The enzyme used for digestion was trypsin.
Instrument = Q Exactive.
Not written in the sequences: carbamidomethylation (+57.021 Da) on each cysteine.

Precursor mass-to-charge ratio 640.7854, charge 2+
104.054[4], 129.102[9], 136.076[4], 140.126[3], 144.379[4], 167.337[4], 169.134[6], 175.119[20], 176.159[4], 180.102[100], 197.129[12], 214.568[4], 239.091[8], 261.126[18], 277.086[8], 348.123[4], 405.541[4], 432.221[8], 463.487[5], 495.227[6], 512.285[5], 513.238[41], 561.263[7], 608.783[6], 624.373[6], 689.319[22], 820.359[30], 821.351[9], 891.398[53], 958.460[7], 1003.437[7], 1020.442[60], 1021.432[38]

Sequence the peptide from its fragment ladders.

Precursor: m/z 640.7854; charge: 2+; neutral mass: 1279.556 Da.

y-ion series, C-terminus onward, starting at 19.018 (water plus a proton):
y1 175.119: +156.101 = R
y3 432.221: +257.102 = maybe A + W, or C(+57.02) + P, or E + Q; order not shown
y4 561.263: +129.042 = E
y5 689.319: +128.056 = Q
y6 820.359: +131.040 = M
y7 891.398: +71.039 = A
y8 1020.442: +129.044 = E
Delta (MH+ - last y): 260.12 = maybe L/I + M(+15.99), or P + Y; order not shown

So far the sequence reads [gap 260.12]EAMQE[gap 257.102]R, with masses in place of the unread parts.

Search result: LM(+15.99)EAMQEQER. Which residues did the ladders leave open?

- LM(+15.99): calculated 260.119, observed 260.12
- QE: calculated 257.101, observed 257.102
The peptide's calculated mass is 1279.554 Da.

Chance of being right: 99%
Peak labels: immonium M (104.05) | y1 (175.12) | b2-CH4SO (197.13) | b2 (261.13) | M(+15.99)E internal (277.09) | M(+15.99)EA internal (348.12) | y3 (432.22) | y4 (561.26) | precursor-CH4SO^2 (608.78) | y5 (689.32) | y6 (820.36) | y7 (891.40) | y8 (1020.44)